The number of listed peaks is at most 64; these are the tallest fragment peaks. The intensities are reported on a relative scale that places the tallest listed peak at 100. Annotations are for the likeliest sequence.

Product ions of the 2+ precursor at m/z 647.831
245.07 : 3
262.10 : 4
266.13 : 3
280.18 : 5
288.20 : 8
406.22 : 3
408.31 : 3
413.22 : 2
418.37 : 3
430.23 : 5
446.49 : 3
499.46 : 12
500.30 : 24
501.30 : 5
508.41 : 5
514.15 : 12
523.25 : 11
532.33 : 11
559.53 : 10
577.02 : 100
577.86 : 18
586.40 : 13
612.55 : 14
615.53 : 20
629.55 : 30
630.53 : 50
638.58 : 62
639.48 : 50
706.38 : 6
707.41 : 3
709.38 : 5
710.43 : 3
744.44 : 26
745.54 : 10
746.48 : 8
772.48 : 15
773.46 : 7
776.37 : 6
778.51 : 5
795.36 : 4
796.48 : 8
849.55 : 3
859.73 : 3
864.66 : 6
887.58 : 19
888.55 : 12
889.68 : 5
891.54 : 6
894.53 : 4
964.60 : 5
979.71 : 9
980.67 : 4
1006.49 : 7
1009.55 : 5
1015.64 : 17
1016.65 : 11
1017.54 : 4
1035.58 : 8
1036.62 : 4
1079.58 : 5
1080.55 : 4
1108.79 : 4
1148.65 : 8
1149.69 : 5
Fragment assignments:
- y5, 499.46
- y6, 586.40
- y7, 772.48
- y8, 887.58
- y9, 1015.64
- y9^2, 508.41
- y10^2, 577.02
- y11^2, 612.55
- b3, 280.18
- b4, 408.31
- b5, 523.25
- b6, 709.38
- b7, 796.48
- b9, 964.60
- b10, 1035.58
- b11, 1148.65
- b7-18, 778.51
- parent-18^2, 638.58
- b6 13C, 710.43
- y7 13C, 773.46
- y8 13C, 888.55
- y9 13C, 1016.65
- b10 13C, 1036.62
- b11 13C, 1149.69
Matches:
  AAHQDWSPAAIK - near certain, 99%
Modifications: none
Chemical formula: C58H87N17O17
Matched intensity: 48%
Precursor neutral mass: 1293.647 Da

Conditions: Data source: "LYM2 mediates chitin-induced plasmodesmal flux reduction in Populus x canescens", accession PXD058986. The sample was prepared from Populus tremula x Populus alba. Sample details: strain: INRA 717-1B4; material: leaf; extract: chitin bead affinity pull-down, SDS-PAGE gel slice in-gel tryptic digest. The protein sample was treated with trypsin for digestion. Measurements were performed with LTQ Orbitrap Velos as the instrument. Fragment tolerance: 0.5 m/z.